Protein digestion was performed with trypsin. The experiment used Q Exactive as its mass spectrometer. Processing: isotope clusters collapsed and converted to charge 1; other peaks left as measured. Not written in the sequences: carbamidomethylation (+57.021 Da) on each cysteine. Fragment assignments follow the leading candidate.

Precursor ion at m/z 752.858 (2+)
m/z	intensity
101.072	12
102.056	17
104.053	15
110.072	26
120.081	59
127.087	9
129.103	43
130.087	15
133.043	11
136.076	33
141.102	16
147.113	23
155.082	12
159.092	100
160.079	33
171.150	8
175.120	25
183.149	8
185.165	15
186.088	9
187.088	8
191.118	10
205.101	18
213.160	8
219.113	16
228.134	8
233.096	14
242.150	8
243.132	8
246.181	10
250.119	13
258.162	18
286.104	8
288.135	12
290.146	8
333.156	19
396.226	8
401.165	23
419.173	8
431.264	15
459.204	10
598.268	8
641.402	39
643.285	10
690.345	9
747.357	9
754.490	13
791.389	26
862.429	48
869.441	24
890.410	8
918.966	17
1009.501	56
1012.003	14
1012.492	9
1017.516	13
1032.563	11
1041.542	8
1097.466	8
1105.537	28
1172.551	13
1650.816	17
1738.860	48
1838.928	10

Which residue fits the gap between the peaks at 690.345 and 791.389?
Gap 101.044: threonine (T), residue mass 101.048.

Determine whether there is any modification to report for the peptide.
Modifications to report: none.

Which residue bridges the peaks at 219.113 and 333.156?
That is a gap of 114.043, so it matches asparagine (N) (residue mass 114.043).

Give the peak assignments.
imm E = 102.056 | imm F = 120.081 | imm Y = 136.076 | y1 = 175.120 | a2 = 191.118 | b2 = 219.113 | b3 = 333.156 | b5 = 643.285 | y6 = 690.345 | y7 = 791.389 | y8 = 862.429 | y9 = 1009.501 | y10 = 1172.551

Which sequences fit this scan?
  FANYFATTEEGVR, probability 99%

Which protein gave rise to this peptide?
V-type proton ATPase subunit C (Tb10.61.2840, Q388J5), residues 130 to 142.

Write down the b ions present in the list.
b2, b3 and b5.

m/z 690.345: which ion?
m/z 690.345 corresponds to y6, i.e. the last 6 residues (TEEGVR), charge 1+.